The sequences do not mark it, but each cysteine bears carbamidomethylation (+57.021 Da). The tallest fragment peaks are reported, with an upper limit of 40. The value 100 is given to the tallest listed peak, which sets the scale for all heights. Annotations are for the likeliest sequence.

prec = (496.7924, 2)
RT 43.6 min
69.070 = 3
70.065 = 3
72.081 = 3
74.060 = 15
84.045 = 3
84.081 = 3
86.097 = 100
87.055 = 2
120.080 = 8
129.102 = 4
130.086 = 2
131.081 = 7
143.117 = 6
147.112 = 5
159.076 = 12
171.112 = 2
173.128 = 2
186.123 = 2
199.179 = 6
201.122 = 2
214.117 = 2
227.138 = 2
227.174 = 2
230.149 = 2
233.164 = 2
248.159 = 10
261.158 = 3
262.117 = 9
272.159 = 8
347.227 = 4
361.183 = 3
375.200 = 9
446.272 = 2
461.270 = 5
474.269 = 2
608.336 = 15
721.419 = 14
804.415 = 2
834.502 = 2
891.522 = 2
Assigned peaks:
y1: 147.112
y2: 248.159
y3: 347.227
y4: 461.270
y5: 608.336
y6: 721.419
y7: 834.502
y8: 891.522
b2: 159.076
b3: 272.159
y1-H2O: 129.102
y1-NH3: 130.086
y2-H2O: 230.149
a1: 74.060
a2: 131.081
internal GI-CO: 143.117
internal GI: 171.112
internal VT-CO: 173.128
internal NV-CO: 186.123
internal II-CO: 199.179
internal VT: 201.122
internal NV: 214.117
internal II: 227.174
internal IF-CO: 233.164
internal IF: 261.158
internal FN: 262.117
internal FNV: 361.183
internal IFN: 375.200
internal IFNV: 474.269
immonium V: 72.081
immonium K-NH3: 84.081
immonium L/I: 86.097
immonium N: 87.055
immonium F: 120.080
Candidates:
1. TGIIFNVTK, confident, 99%
Modifications: none | Formula: C46H77N11O13 | Theoretical neutral mass: 991.5702 Da | Precursor error: +0.0 ppm | Intensity explained: 95% | Protein: 60S ribosomal protein L21 (PTTT1_LOCUS7549, A0A8J9S110) | Protein positions: 61-69 | Taxon: Phaeodactylum tricornutum | Order not fixed by the main ion series: none

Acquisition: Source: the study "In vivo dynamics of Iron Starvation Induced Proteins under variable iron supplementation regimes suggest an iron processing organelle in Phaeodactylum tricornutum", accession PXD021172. Organism of origin: Phaeodactylum tricornutum. Sample details: material: cells. The peptides result from digestion with trypsin. Analysis was carried out on Q Exactive Plus.